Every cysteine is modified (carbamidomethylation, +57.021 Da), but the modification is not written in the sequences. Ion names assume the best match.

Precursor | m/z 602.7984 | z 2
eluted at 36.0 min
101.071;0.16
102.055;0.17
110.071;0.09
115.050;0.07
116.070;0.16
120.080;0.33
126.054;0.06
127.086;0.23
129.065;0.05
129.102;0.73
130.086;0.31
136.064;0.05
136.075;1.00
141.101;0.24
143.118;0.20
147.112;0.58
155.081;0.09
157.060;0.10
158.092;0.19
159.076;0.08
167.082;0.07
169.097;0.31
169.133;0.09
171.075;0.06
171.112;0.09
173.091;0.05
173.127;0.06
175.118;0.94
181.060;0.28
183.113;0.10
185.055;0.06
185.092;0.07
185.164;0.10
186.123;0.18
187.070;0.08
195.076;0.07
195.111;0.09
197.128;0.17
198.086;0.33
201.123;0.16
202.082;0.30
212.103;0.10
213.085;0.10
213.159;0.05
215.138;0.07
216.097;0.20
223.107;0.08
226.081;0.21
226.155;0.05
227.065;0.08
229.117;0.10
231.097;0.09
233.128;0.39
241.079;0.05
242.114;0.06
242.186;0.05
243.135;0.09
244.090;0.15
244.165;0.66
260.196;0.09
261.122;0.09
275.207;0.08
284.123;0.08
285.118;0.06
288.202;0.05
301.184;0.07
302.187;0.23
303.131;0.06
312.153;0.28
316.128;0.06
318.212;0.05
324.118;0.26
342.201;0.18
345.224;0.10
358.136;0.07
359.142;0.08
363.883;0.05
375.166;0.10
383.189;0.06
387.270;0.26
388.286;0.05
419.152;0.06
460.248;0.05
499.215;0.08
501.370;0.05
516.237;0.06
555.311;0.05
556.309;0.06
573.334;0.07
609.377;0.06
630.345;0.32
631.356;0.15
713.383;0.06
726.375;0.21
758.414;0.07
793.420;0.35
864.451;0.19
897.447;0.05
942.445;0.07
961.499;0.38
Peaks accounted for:
a1	101.071
imm Y	136.075
y1-NH3	158.092
y1	175.118
a2	216.097
b2-H2O	226.081
b2-NH3	227.065
b2	244.090
int. DPA	284.123
y2	288.202
b3-NH3	324.118
y3	387.270
y5-NH3	556.309
y5	573.334
y6	630.345
y7	793.420
y8	864.451
y9	961.499
Putative peptide: QDPAYGADVLR 99%
PTMs: none | Elemental formula: C52H81N15O18 | Cleavages seen: 8 of 10 | Protein: isoleucine--tRNA ligase (PTTT1_LOCUS362, A0A8J9WZV3) | Position in protein: 188-198 | Protein's organism: Phaeodactylum tricornutum

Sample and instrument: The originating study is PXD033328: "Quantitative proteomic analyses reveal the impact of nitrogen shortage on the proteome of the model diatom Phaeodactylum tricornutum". The sample was obtained from Phaeodactylum tricornutum. 20 µg protein stacked in NuPAGE gel, in-gel trypsin digestion, tip-based strong cation exchange into 4 fractions, C18 desalting; nanoLC (Reprosil C18, 140 min gradient) on Q Exactive HF, data-dependent MS/MS. The sample: strain: Pt1 CCMP2561; material: cells; time: 7 days. Proteins were digested with trypsin. Spectra were acquired by HCD fragmentation; the instrument was Q Exactive HF.